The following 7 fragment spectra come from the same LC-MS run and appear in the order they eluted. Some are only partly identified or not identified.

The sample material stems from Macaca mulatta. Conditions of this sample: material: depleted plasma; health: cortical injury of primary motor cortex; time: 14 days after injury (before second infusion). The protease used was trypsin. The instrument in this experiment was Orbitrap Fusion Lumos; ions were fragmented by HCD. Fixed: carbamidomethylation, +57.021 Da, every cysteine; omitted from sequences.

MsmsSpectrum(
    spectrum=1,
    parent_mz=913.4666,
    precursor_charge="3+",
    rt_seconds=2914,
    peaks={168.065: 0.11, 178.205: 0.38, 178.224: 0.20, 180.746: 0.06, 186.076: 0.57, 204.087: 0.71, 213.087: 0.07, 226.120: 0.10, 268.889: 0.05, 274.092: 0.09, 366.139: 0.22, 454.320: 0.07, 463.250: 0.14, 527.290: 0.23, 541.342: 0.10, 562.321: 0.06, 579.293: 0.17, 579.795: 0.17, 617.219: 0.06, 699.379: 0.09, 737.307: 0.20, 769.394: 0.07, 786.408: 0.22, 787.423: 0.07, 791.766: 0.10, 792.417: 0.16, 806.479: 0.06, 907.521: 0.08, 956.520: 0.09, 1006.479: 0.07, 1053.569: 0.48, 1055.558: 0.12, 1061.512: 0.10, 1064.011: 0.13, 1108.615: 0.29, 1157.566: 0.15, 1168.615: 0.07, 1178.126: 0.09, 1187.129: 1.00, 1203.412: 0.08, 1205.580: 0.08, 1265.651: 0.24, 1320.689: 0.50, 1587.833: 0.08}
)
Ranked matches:
  RLAISPPATSNPDPAVSHVTNTK plus O-linked sugar of composition HexNAc1Hex1 (+365.132 Da), site not determined: 90%
Assigned peaks: 463.250 = y4 | 562.321 = y5 | 699.379 = y6 | 786.408 = y7 | 956.520 = y9 | 1053.569 = y10 | 527.290 = y10^2 | 1168.615 = y11 | 1265.651 = y12 | 454.320 = b4 | 541.342 = b5 | 806.479 = b8 | 907.521 = b9 | 1108.615 = b11 | 1320.689 = b13 | 1587.833 = b16 | 769.394 = y7-NH3 | 168.065 = HexNAc-2H2O | 186.076 = HexNAc-H2O | 204.087 = HexNAc | 366.139 = HexHexNAc | 791.766 = Y0^3 | 1187.129 = Y0^2 | 213.087 = int. PD

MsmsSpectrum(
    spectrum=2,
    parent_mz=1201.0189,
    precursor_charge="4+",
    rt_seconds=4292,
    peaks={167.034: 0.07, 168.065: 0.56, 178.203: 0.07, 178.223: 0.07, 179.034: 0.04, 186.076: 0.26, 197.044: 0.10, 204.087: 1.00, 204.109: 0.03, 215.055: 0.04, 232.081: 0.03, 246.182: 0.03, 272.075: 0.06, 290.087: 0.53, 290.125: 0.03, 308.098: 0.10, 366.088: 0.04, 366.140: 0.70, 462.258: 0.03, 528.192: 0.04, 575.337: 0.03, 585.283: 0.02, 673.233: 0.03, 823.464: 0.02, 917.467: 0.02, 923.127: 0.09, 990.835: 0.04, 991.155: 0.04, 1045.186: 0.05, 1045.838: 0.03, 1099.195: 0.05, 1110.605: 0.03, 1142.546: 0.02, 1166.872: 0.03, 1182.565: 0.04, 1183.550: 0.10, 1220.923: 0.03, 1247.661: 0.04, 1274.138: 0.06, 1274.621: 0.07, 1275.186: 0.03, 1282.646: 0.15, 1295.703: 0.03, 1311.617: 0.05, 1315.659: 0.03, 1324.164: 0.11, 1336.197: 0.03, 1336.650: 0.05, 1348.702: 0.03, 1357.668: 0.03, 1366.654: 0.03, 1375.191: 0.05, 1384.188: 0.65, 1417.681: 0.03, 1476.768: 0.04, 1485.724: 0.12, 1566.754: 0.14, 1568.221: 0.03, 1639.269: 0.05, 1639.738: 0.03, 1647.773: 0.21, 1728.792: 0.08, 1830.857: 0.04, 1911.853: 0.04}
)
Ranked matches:
  HGVQYFNN(HexNAc4Hex5NeuGc2)KTQHSSLFTLSEVK: 90%
Assigned peaks: 246.182 = y2 | 462.258 = y4 | 575.337 = y5 | 823.464 = y7 | 1110.605 = y10 | 1247.661 = y11 | 1476.768 = y13 | 585.283 = b5 | 168.065 = HexNAc-2H2O | 186.076 = HexNAc-H2O | 204.087 = HexNAc | 290.087 = NeuGc-H2O | 308.098 = NeuGc | 366.140 = HexHexNAc | 528.192 = Hex2HexNAc | 923.127 = Y1^3 | 990.835 = Y2^3 | 1282.646 = Y0^2 | 1384.188 = Y1^2 | 1485.724 = Y2^2 | 1566.754 = Y3^2 | 1647.773 = Y4^2 | 1728.792 = Y5^2

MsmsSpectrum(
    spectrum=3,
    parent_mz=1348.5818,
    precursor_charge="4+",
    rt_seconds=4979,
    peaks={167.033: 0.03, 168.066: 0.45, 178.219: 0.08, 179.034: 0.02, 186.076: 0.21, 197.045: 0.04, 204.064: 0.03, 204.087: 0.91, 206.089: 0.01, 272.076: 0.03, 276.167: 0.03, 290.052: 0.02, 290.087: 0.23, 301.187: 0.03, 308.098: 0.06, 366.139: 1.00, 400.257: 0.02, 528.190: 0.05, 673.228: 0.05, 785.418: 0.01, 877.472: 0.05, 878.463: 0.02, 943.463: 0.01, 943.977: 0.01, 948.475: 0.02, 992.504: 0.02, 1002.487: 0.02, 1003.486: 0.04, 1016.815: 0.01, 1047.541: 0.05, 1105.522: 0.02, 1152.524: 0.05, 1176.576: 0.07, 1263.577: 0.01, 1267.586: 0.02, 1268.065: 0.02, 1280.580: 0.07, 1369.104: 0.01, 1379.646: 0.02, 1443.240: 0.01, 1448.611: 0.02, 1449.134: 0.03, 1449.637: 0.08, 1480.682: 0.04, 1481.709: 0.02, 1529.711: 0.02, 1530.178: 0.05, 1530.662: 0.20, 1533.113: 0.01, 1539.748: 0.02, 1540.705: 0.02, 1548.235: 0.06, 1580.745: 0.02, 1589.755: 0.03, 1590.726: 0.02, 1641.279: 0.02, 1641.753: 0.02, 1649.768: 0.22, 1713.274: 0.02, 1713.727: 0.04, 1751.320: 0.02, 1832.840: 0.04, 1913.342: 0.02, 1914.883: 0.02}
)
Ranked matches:
  LSVDKNQYVEPEN(HexNAc5Hex6NeuGc1)VTVQCDSGYGIVGPK isolated at M+1: 90%
Assigned peaks: 301.187 = y3 | 400.257 = y4 | 877.472 = y9 | 992.504 = y10 | 1152.524 = y11 | 1280.580 = y12 | 1379.646 = y13 | 1480.682 = y14 | 785.418 = b7 | 948.475 = b8 | 1047.541 = b9 | 1176.576 = b10 | 1263.577 = b22^2 | 168.066 = HexNAc-2H2O | 186.076 = HexNAc-H2O | 204.087 = HexNAc | 290.087 = NeuGc-H2O | 308.098 = NeuGc | 366.139 = HexHexNAc | 528.190 = Hex2HexNAc | 1548.235 = Y0^2 | 1649.768 = Y1^2 | 1751.320 = Y2^2

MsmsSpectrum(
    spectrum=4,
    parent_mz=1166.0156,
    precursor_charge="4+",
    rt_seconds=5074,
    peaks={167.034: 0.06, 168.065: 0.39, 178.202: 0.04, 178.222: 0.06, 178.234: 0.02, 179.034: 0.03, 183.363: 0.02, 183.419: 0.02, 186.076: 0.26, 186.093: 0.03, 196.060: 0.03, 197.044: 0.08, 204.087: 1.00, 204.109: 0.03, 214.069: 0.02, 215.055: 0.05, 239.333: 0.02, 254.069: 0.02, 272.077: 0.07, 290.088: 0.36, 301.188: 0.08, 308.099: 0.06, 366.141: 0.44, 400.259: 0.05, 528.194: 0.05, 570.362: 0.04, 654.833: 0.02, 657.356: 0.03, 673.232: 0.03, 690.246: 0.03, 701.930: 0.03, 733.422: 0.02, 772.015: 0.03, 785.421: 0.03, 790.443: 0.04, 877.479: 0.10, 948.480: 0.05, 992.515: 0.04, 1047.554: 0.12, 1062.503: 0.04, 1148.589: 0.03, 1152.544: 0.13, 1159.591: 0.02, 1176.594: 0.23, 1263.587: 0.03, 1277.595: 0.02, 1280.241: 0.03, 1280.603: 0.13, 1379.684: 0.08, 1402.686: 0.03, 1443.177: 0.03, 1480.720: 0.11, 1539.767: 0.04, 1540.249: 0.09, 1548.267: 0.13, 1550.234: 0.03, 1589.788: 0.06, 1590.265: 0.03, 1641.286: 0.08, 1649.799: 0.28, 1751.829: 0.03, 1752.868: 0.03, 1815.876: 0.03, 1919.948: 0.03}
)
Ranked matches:
  LSVDKNQYVEPEN(HexNAc3Hex4NeuGc1)VTVQCDSGYGIVGPK isolated at M+1: 90%
Assigned peaks: 301.188 = y3 | 400.259 = y4 | 570.362 = y6 | 733.422 = y7 | 790.443 = y8 | 877.479 = y9 | 992.515 = y10 | 1152.544 = y11 | 1280.603 = y12 | 1379.684 = y13 | 1480.720 = y14 | 1919.948 = y18 | 657.356 = b6 | 785.421 = b7 | 948.480 = b8 | 1047.554 = b9 | 1176.594 = b10 | 1402.686 = b12 | 1263.587 = b22^2 | 168.065 = HexNAc-2H2O | 186.076 = HexNAc-H2O | 204.087 = HexNAc | 290.088 = NeuGc-H2O | 308.099 = NeuGc | 366.141 = HexHexNAc | 528.194 = Hex2HexNAc | 1548.267 = Y0^2 | 1649.799 = Y1^2

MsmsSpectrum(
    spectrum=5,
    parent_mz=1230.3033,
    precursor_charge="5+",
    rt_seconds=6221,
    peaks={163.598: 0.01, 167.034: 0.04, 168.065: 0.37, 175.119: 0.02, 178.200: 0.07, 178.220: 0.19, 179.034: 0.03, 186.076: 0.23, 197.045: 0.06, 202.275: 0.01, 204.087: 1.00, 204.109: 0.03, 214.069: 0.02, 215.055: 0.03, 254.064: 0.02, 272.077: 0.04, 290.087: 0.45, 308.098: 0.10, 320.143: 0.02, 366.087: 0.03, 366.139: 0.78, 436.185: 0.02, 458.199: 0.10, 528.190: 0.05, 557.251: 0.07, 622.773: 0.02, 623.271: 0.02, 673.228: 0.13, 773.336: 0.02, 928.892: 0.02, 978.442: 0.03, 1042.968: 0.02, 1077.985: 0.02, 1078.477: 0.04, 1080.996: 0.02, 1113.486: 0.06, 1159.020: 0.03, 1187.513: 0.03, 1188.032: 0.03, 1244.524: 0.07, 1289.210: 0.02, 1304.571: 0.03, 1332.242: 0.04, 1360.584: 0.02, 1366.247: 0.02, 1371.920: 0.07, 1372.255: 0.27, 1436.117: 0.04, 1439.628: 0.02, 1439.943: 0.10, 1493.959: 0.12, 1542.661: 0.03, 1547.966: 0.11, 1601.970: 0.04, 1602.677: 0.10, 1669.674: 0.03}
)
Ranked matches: unassigned

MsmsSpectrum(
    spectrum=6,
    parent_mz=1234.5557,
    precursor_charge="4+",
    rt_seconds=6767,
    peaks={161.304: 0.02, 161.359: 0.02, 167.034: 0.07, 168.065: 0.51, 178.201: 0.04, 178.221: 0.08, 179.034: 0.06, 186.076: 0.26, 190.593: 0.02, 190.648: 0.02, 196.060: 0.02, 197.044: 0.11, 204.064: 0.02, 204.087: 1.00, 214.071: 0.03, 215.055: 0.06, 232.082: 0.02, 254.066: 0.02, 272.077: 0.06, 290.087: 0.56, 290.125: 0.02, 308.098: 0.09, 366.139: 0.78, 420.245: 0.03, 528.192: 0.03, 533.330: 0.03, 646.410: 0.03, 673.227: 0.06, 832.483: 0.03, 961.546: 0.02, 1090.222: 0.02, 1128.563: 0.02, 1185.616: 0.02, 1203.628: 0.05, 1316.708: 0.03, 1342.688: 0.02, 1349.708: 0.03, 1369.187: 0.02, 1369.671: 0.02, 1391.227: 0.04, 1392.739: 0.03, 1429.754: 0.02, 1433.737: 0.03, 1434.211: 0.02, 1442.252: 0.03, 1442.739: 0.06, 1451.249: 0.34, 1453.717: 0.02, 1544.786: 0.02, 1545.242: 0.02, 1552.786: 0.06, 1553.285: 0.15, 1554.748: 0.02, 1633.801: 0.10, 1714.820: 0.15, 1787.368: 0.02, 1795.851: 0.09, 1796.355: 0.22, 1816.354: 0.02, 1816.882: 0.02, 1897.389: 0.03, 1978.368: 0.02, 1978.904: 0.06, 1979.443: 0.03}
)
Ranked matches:
  MVSRHN(HexNAc4Hex5NeuGc2)LTTGATLINEQWLLTTAK: 90%
Assigned peaks: 420.245 = y4 | 533.330 = y5 | 646.410 = y6 | 832.483 = y7 | 1203.628 = y10 | 1316.708 = y11 | 1185.616 = y10-H2O | 168.065 = HexNAc-2H2O | 186.076 = HexNAc-H2O | 204.087 = HexNAc | 290.087 = NeuGc-H2O | 308.098 = NeuGc | 366.139 = HexHexNAc | 528.192 = Hex2HexNAc | 1349.708 = Y0^2 | 1451.249 = Y1^2 | 1552.786 = Y2^2 | 1633.801 = Y3^2 | 1714.820 = Y4^2 | 1795.851 = Y5^2 | 1553.285 = Y2^2 iso1 | 1796.355 = Y5^2 iso1

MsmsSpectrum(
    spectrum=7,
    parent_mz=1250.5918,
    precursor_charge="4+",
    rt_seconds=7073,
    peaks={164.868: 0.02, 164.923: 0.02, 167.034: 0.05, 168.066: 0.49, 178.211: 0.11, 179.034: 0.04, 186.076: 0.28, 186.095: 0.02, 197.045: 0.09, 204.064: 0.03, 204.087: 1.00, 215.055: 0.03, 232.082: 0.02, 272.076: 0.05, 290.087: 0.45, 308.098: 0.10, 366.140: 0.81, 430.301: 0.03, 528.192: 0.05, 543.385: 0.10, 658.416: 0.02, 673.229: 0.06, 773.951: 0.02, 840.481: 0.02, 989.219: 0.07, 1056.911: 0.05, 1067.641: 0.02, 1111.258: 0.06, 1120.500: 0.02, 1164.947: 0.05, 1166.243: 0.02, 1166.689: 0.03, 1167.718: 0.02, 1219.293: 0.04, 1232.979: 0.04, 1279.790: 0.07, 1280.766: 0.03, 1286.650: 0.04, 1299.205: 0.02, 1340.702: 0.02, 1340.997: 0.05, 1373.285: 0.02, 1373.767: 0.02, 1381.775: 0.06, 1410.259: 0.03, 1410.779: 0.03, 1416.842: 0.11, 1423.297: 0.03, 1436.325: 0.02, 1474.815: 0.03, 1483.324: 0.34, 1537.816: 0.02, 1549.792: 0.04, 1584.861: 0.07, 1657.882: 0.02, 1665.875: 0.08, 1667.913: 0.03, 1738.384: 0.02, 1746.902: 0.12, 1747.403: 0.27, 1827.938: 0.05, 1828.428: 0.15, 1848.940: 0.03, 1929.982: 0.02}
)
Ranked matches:
  KQLVEIEKVVLHPN(HexNAc4Hex5NeuGc2)YSQVDIGLIK: 90%
Assigned peaks: 430.301 = y4 | 543.385 = y5 | 658.416 = y6 | 840.481 = b7 | 1067.641 = b9 | 1279.790 = b11 | 1416.842 = b12 | 168.066 = HexNAc-2H2O | 186.076 = HexNAc-H2O | 204.087 = HexNAc | 290.087 = NeuGc-H2O | 308.098 = NeuGc | 366.140 = HexHexNAc | 528.192 = Hex2HexNAc | 989.219 = Y1^3 | 1056.911 = Y2^3 | 1164.947 = Y4^3 | 1381.775 = Y0^2 | 1483.324 = Y1^2 | 1584.861 = Y2^2 | 1665.875 = Y3^2 | 1746.902 = Y4^2 | 1827.938 = Y5^2 | 1747.403 = Y4^2 iso1 | 1828.428 = Y5^2 iso1